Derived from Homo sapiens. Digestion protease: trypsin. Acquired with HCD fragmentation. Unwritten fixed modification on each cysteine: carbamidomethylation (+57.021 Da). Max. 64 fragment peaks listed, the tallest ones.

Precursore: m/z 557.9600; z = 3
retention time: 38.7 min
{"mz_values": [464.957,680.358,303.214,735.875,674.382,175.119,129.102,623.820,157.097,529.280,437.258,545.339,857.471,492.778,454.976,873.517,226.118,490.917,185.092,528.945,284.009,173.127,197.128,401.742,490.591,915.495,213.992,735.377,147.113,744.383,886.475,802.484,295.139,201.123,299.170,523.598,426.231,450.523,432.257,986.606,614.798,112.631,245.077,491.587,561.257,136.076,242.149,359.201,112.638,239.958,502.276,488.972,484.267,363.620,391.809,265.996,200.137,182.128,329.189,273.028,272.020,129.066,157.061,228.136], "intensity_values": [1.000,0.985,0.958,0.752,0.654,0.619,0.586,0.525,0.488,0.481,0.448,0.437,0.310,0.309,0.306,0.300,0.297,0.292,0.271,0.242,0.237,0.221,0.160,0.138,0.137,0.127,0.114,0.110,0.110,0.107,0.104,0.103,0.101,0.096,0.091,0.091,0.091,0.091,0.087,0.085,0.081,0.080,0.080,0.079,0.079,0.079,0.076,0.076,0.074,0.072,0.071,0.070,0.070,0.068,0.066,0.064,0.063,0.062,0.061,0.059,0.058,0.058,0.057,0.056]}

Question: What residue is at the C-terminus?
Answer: Arginine, written R.

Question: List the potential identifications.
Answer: SPQLEDEAKELQ(deam)KR - fairly confident

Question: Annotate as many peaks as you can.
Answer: 175.119 -> y(1)+; 303.214 -> y(2)+; 432.257 -> y(3)+; 545.339 -> y(4)+; 674.382 -> y(5)+; 802.484 -> y(6)+; 401.742 -> y(6)++; 873.517 -> y(7)+; 437.258 -> y(7)++; 623.820 -> y(10)++; 680.358 -> y(11)++; 744.383 -> y(12)++; 528.945 -> y(13)+++; 185.092 -> b(2)+; 426.231 -> b(4)+; 492.778 -> y(8)-H2O++; 735.377 -> y(12)-H2O++; 735.875 -> y(12)-NH3++; 295.139 -> b(3)-H2O+; 157.097 -> a(2)+; 200.137 -> internal AK; 226.118 -> internal PQ; 242.149 -> internal QL; 245.077 -> internal ED